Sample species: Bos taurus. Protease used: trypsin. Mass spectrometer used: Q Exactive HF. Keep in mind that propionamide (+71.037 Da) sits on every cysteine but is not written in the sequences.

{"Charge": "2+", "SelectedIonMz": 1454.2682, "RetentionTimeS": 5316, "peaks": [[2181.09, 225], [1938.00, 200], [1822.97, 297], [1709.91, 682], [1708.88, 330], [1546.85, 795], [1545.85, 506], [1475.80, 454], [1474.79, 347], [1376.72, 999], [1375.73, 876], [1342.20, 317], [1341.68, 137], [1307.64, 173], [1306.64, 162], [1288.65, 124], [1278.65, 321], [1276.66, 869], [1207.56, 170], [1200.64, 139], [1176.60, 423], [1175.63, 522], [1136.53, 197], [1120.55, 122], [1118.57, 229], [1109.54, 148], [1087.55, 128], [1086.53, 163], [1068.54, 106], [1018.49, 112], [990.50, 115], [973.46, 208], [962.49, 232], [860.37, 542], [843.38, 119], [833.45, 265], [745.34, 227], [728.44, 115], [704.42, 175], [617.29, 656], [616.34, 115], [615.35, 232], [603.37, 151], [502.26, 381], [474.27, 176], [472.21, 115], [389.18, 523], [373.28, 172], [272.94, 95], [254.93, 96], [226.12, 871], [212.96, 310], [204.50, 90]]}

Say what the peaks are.
373.28 is y3+ +LLK, 603.37 is y5+ +TE, 704.42 is y6+ +T, 833.45 is y7+ +E, 962.49 is y8+ +E, 1118.57 is y10+ +GV, 1175.63 is y11+ +G, 1276.66 is y12+ +T, 1375.73 is y13+ +V, 1474.79 is y14+ +V, 1545.85 is y15+ +A, 1708.88 is y16+ +Y, 615.35 is b5+, 728.44 is b6+ +L, 1086.53 is b9+ +DQD, 1068.54 is b9-H2O+, 389.18 is int. PQY, 472.21 is int. LDQD, 502.26 is int. LPQY, 617.29 is int. PQYLD, 1376.72 is y13+ 13C, 1475.80 is y14+ 13C, 1546.85 is y15+ 13C

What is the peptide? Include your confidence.
LLPQYLDQDLYAVVTGGVEETTELLK (99%)